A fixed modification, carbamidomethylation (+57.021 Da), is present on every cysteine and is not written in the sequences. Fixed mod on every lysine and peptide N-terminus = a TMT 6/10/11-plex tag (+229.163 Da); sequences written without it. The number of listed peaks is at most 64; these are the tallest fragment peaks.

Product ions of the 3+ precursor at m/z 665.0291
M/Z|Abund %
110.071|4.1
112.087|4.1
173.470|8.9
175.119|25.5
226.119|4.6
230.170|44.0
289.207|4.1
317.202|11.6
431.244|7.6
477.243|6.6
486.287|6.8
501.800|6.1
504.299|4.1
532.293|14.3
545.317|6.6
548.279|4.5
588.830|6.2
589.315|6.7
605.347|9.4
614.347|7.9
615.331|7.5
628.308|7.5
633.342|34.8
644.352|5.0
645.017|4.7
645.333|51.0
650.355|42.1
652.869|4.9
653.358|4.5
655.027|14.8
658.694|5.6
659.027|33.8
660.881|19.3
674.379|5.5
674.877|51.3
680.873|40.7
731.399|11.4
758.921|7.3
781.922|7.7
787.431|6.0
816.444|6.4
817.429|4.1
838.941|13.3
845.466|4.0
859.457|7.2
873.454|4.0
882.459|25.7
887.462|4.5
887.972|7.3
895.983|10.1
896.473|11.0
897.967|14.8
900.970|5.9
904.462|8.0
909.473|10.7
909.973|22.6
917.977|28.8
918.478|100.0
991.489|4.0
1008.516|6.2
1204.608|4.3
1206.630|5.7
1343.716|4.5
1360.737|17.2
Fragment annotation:
- 112.087: imm R-NH3
- 175.119: y1+
- 226.119: int PAG
- 230.170: tag ion
- 289.207: a1+
- 317.202: b1+
- 431.244: b2+
- 477.243: y5+
- 501.800: y8++
- 504.299: a3+
- 532.293: b3+
- 545.317: y9++
- 548.279: y6+
- 588.830: y10++
- 605.347: a4+
- 615.331: b4-H2O+
- 628.308: y7-NH3+
- 633.342: b4+
- 645.333: y7+
- 659.027: p-H2O+++
- 674.877: b9++
- 680.873: y12++
- 731.399: y13++
- 758.921: b11++
- 781.922: y14++
- 787.431: b12++
- 817.429: b6+
- 838.941: y15++
- 859.457: b14++
- 900.970: b15-H2O++
- 904.462: b7+
- 909.973: b15++
- 991.489: b8+
- 1343.716: y12-NH3+
- 1360.737: y12+
Sequence: SNTTPSSSKPAGGSTR
Conf.: 0.99
Modified residues: only the fixed ones
Chemical formula: C76[13C]8H143N23[15N]2O30
Monoisotopic mass: 1992.0642 Da
Precursor error: +0.6 ppm
Intensity explained: 57%
Taxon: Chaetomium thermophilum

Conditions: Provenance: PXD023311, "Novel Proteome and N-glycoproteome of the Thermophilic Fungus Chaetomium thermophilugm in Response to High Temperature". Species of origin: Thermochaetoides thermophila. Sample details: strain: CGMCC 3.17990; material: mycelium; medium: CCM medium; time: 3 days growth; temperature: 30, 50 and 55 °C mixed in one TMT set; fraction: 1. Cleaved with trypsin. Precursors were fragmented using HCD; instrument: Q Exactive Plus.